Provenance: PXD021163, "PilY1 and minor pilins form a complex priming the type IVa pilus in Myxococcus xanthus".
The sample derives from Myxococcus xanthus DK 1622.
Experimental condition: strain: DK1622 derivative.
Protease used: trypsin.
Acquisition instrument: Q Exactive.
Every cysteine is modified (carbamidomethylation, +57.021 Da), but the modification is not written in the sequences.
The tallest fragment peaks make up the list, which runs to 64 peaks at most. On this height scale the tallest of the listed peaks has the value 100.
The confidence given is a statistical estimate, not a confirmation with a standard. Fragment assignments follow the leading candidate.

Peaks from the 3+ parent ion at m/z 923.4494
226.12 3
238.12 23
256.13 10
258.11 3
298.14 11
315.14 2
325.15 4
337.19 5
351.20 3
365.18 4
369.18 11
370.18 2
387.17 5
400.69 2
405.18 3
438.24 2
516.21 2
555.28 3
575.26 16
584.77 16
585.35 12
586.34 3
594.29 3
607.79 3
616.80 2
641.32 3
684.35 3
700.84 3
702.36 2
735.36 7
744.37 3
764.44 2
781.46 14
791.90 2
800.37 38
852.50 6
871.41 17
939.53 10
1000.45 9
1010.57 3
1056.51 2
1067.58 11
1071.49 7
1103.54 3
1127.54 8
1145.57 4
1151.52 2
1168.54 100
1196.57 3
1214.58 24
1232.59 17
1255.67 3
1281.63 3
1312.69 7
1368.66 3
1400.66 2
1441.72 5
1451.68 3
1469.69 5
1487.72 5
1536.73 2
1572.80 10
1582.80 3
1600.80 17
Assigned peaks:
| m/z | ion |
|---|---|
| 575.26 | y5 |
| 800.37 | y7 |
| 400.69 | y7++ |
| 871.41 | y8 |
| 1000.45 | y9 |
| 1071.49 | y10 |
| 1168.54 | y11 |
| 584.77 | y11++ |
| 1281.63 | y12 |
| 641.32 | y12++ |
| 1368.66 | y13 |
| 702.36 | b6 |
| 1145.57 | b11 |
| 1232.59 | b12 |
| 616.80 | b12++ |
| 700.84 | b14++ |
| 1487.72 | b15 |
| 744.37 | b15++ |
| 1600.80 | b16 |
| 1151.52 | y11-NH3 |
| 1103.54 | y22-NH3++ |
| 365.18 | b4-H2O |
| 684.35 | b6-H2O |
| 1056.51 | b10-H2O |
| 1127.54 | b11-H2O |
| 1214.58 | b12-H2O |
| 607.79 | b12-H2O++ |
| 1469.69 | b15-H2O |
| 735.36 | b15-H2O++ |
| 1582.80 | b16-H2O |
| 791.90 | b16-H2O++ |
| 256.13 | a3 |
| 1572.80 | a16 |
| 298.14 | PAE internal |
| 369.18 | PAEA internal |
| 594.29 | PAEAPQ internal |
Peptide matches:
- EPGVYRPSSTASPASLPAEAPQPGMDR (prob. 0.90)
Theoretical neutral mass: 2767.3235 Da | Error: +1.0 ppm | Bonds covered: 11 of 26 | Source protein: Dihydroxyacetone kinase family protein (MXAN_0618, Q1DEN7) | Order taken from the database: E1-R6, P7-A11, P13-A14, P21-Q22, P23-R27